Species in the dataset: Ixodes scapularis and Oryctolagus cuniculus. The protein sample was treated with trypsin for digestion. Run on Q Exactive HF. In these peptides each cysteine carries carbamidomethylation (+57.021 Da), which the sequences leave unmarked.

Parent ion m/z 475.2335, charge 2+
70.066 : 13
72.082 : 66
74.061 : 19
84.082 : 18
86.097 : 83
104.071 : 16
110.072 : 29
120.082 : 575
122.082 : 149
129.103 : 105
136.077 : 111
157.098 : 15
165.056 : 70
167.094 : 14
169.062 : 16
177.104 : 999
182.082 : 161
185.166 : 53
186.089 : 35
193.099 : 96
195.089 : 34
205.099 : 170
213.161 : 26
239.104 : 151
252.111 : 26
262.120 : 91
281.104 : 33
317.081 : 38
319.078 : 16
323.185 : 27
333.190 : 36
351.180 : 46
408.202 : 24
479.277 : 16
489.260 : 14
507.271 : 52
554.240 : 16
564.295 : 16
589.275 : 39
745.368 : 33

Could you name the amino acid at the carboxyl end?
Y, that is, tyrosine.

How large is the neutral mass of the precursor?
948.452 Da, i.e. (m/z − 1.00728) × 2.

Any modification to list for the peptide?
None.

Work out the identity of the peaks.
ion	m/z
imm(V)	72.082
imm(H)	110.072
imm(F)	120.082
internal-GV-CO	129.103
imm(Y)	136.077
internal-GV	157.098
internal-GH-CO	167.094
a2	177.104
y1	182.082
internal-GH	195.089
b2	205.099
y2	239.104
internal-GHG	252.111
b3	262.120
internal-GVGH	351.180
y6	589.275
y8	745.368

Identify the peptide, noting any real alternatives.
GFGVGHGVGY, 98%

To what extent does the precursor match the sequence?
A theoretical m/z of 475.2300 puts the error at +7.5 ppm.